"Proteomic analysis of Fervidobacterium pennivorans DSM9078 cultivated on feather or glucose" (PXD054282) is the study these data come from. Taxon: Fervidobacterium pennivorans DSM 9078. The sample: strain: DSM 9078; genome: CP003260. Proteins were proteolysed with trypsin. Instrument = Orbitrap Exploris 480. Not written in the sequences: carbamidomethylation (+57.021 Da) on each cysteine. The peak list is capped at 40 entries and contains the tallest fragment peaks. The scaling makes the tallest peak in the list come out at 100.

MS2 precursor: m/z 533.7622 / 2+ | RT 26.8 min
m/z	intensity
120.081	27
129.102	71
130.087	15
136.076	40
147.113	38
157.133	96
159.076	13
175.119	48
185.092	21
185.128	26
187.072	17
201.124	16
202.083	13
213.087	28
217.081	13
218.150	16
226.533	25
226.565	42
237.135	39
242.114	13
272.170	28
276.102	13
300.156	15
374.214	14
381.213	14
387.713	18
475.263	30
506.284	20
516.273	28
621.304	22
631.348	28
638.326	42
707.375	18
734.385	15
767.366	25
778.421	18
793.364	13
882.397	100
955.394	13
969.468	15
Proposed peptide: ALDEYTAQR (99%)
Calculated mass: 1065.5091 Da
Precursor error: +0.7 ppm
Organism: Fervidobacterium pennivorans
Residues the ladder does not order: A1-L2, A7-Q8
Interpreted peaks: [(136.076, "Y immonium"), (157.133, "a2"), (175.119, "y1"), (185.128, "b2"), (300.156, "b3"), (374.214, "y3"), (475.263, "y4"), (621.304, "y5-NH3"), (638.326, "y5"), (767.366, "y6"), (882.397, "y7")]